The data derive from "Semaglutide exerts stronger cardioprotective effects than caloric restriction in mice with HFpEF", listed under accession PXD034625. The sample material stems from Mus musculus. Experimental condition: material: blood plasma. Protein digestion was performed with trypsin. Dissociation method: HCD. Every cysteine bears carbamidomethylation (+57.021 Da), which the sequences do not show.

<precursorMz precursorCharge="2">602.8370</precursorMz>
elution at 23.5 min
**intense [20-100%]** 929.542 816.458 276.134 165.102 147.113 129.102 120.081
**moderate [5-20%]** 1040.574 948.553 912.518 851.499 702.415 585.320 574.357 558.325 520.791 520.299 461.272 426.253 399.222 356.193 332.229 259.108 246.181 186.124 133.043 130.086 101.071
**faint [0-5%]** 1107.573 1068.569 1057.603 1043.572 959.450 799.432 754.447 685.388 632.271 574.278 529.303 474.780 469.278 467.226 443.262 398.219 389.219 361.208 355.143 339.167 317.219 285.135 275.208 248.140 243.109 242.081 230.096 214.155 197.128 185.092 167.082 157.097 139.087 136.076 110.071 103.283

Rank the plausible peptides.
FQLNQLEGKK, confident

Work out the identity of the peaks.
Imm-Q	101.071
Imm-F	120.081
y1-H2O	129.102
y1-NH3	130.086
y1	147.113
int. GK	186.124
int. NQ	243.109
a2	248.140
b2-NH3	259.108
y2	275.208
b2	276.134
y3	332.229
int. QLN	356.193
b3	389.219
y4-H2O	443.262
y4	461.272
int. LNQL	469.278
y9-H2O^2	520.299
y9-NH3^2	520.791
y9^2	529.303
y5	574.357
y6-NH3	685.388
y6	702.415
y7-NH3	799.432
y7	816.458
y8-NH3	912.518
y8	929.542
y9-NH3	1040.574
y9	1057.603

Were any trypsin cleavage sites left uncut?
Missed sites: 1, after K9.

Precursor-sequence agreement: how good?
The m/z calculates to 602.8379, so the error is -1.4 ppm.